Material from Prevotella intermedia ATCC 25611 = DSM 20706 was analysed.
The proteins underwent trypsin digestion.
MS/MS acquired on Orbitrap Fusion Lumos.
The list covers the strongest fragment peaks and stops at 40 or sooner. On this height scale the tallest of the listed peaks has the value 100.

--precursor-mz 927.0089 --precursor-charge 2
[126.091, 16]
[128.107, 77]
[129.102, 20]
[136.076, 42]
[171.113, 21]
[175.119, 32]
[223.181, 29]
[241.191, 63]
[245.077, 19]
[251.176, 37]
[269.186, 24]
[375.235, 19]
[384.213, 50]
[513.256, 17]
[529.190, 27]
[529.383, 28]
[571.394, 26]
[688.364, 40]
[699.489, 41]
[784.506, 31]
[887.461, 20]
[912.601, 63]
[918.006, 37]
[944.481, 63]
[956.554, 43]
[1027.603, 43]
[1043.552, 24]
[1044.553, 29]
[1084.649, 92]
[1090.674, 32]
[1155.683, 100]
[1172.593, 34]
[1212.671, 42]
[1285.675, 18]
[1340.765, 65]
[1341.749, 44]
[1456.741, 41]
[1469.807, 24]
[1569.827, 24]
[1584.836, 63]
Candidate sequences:
1) [Acetyl]-KLLDEGQAGDNVGLLLR (confidence 65%)
2) K[Acetyl]LLDEGQAGDNVGLLLR (confidence 10%)
Positional isomers that this scan does not fully resolve.
Precursor neutral mass: 1852.003 Da
Ions assigned under the best match:
175.119: y1
571.394: y5
784.506: y7
956.554: y9
1212.671: y12
1456.741: y14
1569.827: y15
171.113: b1
918.006: p-H2O++